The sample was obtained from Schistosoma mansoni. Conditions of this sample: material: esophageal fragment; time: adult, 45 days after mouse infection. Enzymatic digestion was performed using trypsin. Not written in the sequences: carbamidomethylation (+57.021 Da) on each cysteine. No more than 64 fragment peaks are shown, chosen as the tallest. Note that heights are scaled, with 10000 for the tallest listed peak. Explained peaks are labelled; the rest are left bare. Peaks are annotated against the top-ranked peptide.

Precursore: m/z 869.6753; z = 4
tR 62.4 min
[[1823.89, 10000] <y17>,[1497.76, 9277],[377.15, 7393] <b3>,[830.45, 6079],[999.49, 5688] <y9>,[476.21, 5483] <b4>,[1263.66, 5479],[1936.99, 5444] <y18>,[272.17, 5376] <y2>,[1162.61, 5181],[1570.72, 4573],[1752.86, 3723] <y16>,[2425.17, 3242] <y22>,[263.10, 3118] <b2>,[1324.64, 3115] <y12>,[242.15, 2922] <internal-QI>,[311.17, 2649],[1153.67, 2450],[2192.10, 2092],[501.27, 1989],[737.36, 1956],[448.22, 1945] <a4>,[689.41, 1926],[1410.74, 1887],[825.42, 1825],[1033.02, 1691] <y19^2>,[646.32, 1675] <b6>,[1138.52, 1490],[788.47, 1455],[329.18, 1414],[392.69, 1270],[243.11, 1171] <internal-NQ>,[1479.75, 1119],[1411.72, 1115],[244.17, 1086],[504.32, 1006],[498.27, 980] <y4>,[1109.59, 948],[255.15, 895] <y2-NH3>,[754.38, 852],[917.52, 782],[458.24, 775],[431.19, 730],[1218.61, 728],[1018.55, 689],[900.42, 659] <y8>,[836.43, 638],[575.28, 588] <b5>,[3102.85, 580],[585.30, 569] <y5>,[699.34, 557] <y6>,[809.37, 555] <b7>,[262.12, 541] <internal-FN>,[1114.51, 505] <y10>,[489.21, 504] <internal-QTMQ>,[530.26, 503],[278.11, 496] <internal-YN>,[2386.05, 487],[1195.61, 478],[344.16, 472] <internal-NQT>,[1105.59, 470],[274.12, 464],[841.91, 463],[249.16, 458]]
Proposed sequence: DFNVVAYNQTMQQIAASNRPIDVNSNSPEPR, probability 0.99
Formula: C147H231N45O51S; Precursor error: +3.9 ppm; Cleavages seen: 19 of 30; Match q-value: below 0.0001; Observed mass: 3474.672 Da